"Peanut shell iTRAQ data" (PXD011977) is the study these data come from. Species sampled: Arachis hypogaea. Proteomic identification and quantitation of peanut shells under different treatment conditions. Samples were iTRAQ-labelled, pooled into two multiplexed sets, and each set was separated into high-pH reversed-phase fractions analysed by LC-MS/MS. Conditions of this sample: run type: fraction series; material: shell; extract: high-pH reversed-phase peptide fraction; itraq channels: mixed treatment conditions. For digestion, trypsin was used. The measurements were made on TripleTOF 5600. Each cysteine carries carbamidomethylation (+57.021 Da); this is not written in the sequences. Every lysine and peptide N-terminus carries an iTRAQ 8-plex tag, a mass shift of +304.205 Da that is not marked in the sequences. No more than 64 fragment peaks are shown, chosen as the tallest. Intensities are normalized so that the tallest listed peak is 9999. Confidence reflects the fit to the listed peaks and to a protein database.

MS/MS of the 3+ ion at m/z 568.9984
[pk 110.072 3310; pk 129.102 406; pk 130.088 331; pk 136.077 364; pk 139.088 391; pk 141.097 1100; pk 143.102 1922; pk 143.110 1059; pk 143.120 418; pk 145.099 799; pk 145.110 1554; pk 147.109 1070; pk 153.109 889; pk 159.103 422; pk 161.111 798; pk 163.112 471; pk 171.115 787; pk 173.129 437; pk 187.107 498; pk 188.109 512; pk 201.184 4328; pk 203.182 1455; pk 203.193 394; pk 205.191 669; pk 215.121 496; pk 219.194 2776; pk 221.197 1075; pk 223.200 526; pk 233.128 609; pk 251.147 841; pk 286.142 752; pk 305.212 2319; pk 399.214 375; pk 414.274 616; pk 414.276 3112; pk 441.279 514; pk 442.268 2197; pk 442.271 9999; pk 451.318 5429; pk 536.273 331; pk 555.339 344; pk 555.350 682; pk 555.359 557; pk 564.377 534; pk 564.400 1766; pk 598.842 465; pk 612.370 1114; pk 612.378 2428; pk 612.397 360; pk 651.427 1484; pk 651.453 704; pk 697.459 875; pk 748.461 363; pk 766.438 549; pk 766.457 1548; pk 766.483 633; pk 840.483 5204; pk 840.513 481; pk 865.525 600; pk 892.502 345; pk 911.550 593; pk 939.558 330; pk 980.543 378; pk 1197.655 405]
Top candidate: HIGIDVNSIK picked at isotope +1 [moderate, 75%]; or HIGIDTEALK [very weak, 10%]
More than one sequence is compatible with the scan.
Identified fragments under the best match:
ion	m/z
imm. H	110.072
int IG-CO	143.120
int IG	171.115
int GID	286.142
cleaved tag	305.212
a1	414.276
b1	442.271
y1	451.318
b2	555.359
y2	564.400
b3	612.378
y3	651.427
y4-NH3	748.461
b5	840.483
a6	911.550
b6	939.558